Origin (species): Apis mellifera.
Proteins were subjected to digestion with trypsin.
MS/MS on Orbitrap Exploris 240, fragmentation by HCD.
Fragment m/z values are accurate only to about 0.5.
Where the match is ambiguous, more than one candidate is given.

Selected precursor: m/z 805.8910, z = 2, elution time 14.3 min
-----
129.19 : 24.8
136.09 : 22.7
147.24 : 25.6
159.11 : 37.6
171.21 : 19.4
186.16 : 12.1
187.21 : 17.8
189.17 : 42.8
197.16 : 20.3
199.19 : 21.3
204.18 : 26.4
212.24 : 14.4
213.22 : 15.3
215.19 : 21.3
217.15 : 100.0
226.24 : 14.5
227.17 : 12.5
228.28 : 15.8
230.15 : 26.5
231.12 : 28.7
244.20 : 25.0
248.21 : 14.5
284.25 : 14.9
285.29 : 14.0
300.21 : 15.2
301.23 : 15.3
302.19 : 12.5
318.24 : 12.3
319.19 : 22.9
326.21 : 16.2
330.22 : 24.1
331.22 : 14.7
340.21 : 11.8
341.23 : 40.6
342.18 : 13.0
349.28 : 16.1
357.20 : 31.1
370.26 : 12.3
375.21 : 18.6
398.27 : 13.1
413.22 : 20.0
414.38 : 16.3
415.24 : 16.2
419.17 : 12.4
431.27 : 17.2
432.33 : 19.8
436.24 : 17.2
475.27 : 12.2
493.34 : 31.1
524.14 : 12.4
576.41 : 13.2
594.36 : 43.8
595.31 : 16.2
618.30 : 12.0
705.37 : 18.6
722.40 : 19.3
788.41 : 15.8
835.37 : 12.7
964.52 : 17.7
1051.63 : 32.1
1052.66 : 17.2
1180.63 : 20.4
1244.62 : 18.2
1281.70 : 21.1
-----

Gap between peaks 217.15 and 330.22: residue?
The residue mass of leucine or isoleucine (L/I) is 113.08, which matches the gap of 113.07.

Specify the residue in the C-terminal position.
The residue is lysine (K).

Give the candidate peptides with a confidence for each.
SELTESELQTGSTTK
Match confidence: near certain, 99%

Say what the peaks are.
217.15: b2
594.36: y6
189.17: a2
1051.63: y10
493.34: y5
147.24: y1
129.19: y1-18
330.22: b3
199.19: b2-18
1281.70: y12
1180.63: y11
413.22: b4-18
722.40: y7
705.37: y7-17
1244.62: b12-18
964.52: y9
436.24: y4
1052.66: y10 isotope
431.27: b4
595.31: y6 isotope
349.28: y3
248.21: y2
835.37: y8
475.27: y5-18

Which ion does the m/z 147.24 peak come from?
The peak at m/z 147.24 is the ion y1, which here means the last residue (K), charge 1+.

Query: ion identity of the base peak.
The ion b2 accounts for m/z 217.15: the first 2 residues (SE), charge 1+.